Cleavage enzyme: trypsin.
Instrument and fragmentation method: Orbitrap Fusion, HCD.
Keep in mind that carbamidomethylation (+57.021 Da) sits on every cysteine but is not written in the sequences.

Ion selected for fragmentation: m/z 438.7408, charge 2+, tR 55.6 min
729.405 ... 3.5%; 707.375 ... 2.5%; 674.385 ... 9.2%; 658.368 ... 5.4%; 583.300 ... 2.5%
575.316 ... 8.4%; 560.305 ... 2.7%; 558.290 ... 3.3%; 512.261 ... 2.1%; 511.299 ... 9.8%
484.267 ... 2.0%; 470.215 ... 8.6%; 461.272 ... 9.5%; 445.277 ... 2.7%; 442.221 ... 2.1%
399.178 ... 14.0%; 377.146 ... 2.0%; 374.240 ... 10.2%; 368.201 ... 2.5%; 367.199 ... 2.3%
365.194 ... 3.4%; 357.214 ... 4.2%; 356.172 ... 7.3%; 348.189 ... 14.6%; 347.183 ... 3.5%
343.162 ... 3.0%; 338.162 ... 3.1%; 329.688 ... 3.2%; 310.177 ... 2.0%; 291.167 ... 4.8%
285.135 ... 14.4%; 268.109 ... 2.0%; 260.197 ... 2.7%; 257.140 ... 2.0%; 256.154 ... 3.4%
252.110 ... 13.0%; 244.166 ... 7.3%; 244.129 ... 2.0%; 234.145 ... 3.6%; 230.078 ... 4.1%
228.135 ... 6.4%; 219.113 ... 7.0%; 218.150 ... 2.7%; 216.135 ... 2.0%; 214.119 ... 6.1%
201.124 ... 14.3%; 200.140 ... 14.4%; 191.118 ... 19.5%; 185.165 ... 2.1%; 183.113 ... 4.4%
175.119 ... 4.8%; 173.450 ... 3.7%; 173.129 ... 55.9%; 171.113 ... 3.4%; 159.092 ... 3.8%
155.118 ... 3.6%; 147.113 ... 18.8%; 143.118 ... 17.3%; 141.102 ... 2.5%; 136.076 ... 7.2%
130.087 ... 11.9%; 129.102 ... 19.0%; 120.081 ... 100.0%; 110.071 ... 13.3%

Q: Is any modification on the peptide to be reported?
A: Negative.

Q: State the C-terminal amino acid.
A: K, that is, lysine.

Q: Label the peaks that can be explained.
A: 110.071 [imm H], 120.081 [imm F], 129.102 [y1-H2O], 130.087 [y1-NH3], 147.113 [y1], 191.118 [a2], 219.113 [b2], 256.154 [y4^2], 260.197 [y2], 329.688 [y5^2], 356.172 [int. AFH], 357.214 [y3-NH3], 365.194 [int. HNI], 374.240 [y3], 399.178 [int. FHN], 470.215 [int. AFHN], 511.299 [y4], 512.261 [int. FHNI], 658.368 [y5], 729.405 [y6]

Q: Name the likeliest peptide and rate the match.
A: FAFHNIK
Match probability: 99%

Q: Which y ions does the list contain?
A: y1, y2, y3, y4, y5 and y6.

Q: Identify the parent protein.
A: ATP synthase, subunit C (ntpC, D5RFM9), residues 92 to 98.

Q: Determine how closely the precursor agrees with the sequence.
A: Against the calculated m/z of 438.7400, the error is +1.9 ppm.